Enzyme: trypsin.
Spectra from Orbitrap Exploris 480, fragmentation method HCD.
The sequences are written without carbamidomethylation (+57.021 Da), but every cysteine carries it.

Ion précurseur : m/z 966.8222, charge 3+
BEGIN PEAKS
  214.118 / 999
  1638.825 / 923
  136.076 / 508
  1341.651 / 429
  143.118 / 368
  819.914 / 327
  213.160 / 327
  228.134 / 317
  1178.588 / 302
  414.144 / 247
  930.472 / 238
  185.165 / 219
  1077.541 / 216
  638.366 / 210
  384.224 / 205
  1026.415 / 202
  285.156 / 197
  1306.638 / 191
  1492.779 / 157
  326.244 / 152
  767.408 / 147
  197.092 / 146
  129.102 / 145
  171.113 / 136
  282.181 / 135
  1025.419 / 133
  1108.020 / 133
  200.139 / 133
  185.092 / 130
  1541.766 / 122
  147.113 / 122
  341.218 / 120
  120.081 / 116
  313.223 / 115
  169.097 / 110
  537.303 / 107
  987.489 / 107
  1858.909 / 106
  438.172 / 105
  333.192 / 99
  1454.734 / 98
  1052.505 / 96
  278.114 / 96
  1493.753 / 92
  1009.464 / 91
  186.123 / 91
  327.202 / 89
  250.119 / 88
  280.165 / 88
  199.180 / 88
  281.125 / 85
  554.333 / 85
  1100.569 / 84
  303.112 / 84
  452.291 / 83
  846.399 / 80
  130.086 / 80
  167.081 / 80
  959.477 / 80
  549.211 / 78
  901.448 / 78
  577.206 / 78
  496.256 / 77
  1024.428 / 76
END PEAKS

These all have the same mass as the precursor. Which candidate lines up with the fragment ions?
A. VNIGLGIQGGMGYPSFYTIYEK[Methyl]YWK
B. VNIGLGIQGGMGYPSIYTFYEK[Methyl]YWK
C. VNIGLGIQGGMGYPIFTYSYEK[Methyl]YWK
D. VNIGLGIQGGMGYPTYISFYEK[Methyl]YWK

Best fit: B
Per candidate, the matched b and y ions number 17 for A, 20 for B, 16 for C and 17 for D.

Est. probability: 90%
Interpreted peaks:
- 147.113: y1
- 333.192: y2
- 496.256: y3
- 638.366: y4
- 767.408: y5
- 930.472: y6
- 1077.541: y7
- 1178.588: y8
- 1341.651: y9
- 1454.734: y10
- 1541.766: y11
- 1638.825: y12
- 819.914: y12^2+
- 901.448: y13^2+
- 1858.909: y14
- 1052.505: y17^2+
- 214.118: b2
- 327.202: b3
- 384.224: b4
- 554.333: b6
- 129.102: y1-18
- 130.086: y1-17
- 1108.020: y18-17^2+
- 197.092: b2-17
- 537.303: b6-17
- 186.123: a2
- 143.118: int IG-28
- 167.081: int PS-18
- 171.113: int IG
- 185.092: int PS
- 200.139: int NI-28
- 228.134: int NI
- 285.156: int NIG
- 303.112: int GGMG
- 341.218: int IGLG
- 120.081: immonium F
- 136.076: immonium Y